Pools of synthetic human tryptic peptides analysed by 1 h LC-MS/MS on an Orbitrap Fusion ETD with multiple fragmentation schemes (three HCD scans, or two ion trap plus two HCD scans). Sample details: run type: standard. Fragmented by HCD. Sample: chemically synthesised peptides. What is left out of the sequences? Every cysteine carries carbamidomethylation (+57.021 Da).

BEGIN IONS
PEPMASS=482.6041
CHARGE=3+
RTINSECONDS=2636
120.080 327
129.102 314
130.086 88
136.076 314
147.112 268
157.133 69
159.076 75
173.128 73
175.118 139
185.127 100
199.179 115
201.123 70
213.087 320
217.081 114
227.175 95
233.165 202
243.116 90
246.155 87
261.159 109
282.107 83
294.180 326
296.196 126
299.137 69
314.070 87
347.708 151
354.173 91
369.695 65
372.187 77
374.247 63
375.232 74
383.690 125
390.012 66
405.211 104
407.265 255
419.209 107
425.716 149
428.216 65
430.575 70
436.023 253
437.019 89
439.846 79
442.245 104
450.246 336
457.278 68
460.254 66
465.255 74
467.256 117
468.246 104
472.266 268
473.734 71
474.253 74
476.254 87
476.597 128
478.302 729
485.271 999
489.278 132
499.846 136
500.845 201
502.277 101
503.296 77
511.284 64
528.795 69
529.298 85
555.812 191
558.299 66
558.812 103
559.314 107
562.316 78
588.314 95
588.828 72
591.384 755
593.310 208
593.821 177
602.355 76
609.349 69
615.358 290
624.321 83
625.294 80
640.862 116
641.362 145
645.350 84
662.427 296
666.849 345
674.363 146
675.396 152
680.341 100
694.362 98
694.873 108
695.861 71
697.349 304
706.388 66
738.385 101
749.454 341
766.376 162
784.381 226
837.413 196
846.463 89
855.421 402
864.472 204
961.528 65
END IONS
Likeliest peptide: KQDIPDSALAIFK
Match confidence: near certain
Monoisotopic mass: 1444.7926 Da; Share of listed intensity explained: 54%; Observed mass: 1444.790 Da; Order taken from the database: K1-D3
Peak labels:
ion	m/z
b4	485.27
y5	591.38
y4	478.30
b8	855.42
y7	749.45
b2-H2O(2+)	120.08
y2	294.18
internal PD	213.09
y1-H2O	129.10
b6	697.35
y6	662.43
y9-H2O(2+)	472.27
y1	147.11
y3	407.27
b7	784.38
y8	864.47
internal IF-CO	233.17
b8-H2O	837.41
b7-H2O	766.38
precursor-H2O(3+)	476.60
y5(2+)	296.20
b7-H2O(2+)	383.69
b4-H2O	467.26
internal IF	261.16
b8-H2O(2+)	419.21
b4-NH3	468.25
internal AL	185.13
b3-H2O	354.17
y8-H2O	846.46
y1-NH3	130.09
y10-NH3(2+)	529.30
b3	372.19
internal SA	159.08
y7(2+)	375.23
internal AL-CO	157.13
a4	457.28
y9	961.53
b8(2+)	428.22